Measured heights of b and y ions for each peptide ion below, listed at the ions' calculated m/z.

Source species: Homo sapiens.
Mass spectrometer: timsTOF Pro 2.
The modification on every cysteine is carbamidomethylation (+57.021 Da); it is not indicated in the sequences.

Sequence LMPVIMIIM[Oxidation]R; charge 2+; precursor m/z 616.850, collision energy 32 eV
322.154 797 y2
435.238 999 y3
441.253 767 b4
548.323 666 y4
679.363 848 y5
792.447 919 y6
891.515 878 y7
988.568 737 y8

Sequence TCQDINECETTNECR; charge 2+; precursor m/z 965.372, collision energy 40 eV
390.144 999 b3
464.192 868 y3
505.171 639 b4
618.255 712 b5
679.283 999 y5
732.298 729 b6
780.331 712 y6
861.341 410 b7
909.373 377 y7
1069.404 581 y8
1198.446 712 y9
1312.489 221 y10
1425.573 524 y11
1540.600 344 y12

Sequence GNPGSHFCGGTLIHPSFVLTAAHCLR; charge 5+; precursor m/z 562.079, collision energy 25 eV
293.150 519 y4++
448.234 531 y3
471.253 982 y8++
585.293 160 y4
637.837 902 y11++
656.330 434 y5
686.364 999 y12++
727.367 628 y6
754.893 455 y13++
811.435 426 y14++
828.414 97 y7
941.499 569 y8

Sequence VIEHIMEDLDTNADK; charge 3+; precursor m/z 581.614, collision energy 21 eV
262.140 400 y2
274.637 614 y5++
332.151 599 y6++
333.177 244 y3
426.718 999 b7++
447.220 519 y4
479.261 519 b4
484.231 225 b8++
540.773 751 b9++
548.267 351 y5
576.248 461 y10++
592.345 389 b5
598.287 785 b10++
648.811 602 b11++
663.294 202 y6
723.386 282 b6
765.841 667 y13++
776.378 469 y7
822.383 553 y14++
852.428 359 b7
891.405 477 y8
967.455 522 b8
1020.448 435 y9
1080.539 156 b9
1151.489 221 y10
1264.573 278 y11
1296.614 511 b11

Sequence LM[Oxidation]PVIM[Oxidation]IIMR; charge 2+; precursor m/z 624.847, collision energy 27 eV
261.127 634 b2
419.243 96 y3
457.248 453 b4
532.328 295 y4
570.332 240 b5
679.363 307 y5
792.447 645 y6
830.451 131 b7
891.515 266 y7
943.536 289 b8
988.568 999 y8

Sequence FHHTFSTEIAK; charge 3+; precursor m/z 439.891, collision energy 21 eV
218.150 223 y2
331.234 560 y3
379.174 678 b6++
422.194 392 b3
448.740 744 y8++
460.277 482 y4
494.220 721 b8++
523.241 670 b4
561.324 431 y5
585.799 666 y10++
586.280 631 b10++
648.356 658 y6
670.310 999 b5
757.342 478 b6
795.425 439 y7
858.389 172 b7
987.432 110 b8
1033.531 482 y9